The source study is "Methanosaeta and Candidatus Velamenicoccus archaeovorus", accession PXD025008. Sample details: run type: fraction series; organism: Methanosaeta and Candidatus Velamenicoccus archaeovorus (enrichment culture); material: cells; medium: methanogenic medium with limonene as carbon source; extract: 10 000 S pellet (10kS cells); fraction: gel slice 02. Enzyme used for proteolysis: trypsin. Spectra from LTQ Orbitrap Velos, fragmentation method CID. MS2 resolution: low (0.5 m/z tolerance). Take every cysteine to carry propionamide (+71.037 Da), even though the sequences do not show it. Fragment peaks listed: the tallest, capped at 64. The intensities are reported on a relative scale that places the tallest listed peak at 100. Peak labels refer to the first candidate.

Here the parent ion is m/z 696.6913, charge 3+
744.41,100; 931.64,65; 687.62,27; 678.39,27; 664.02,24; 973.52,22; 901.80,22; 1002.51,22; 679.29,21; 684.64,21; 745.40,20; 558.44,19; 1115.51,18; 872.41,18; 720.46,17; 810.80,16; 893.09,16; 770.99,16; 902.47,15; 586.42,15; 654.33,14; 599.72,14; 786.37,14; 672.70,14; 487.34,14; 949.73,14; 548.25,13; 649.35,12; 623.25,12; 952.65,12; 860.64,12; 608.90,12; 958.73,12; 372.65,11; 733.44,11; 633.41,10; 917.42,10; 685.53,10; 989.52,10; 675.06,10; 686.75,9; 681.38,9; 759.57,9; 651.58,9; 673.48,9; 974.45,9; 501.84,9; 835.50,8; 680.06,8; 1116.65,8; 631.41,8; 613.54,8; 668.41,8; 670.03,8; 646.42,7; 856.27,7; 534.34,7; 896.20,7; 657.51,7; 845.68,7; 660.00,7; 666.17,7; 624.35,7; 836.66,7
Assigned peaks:
534.34	y4
744.41	y6
872.41	y7
973.52	y8
487.34	y8++
720.46	y13++
770.99	y14++
958.73	y17++
548.25	b5
649.35	b6
931.64	b9
1002.51	b10
501.84	b10++
1115.51	b11
558.44	b11++
608.90	b12++
893.09	b17++ or y16-H2O++
745.40	y6 isotope
974.45	y8 isotope
1116.65	b11 isotope
Rank 1: TAIFDTPQGAITQPLETER (prob. 99%)
Mods: none; Elemental formula: C91H146N24O32; Intensity explained: 45%; Bonds covered: 9 of 18; Precursor neutral mass: 2087.052 Da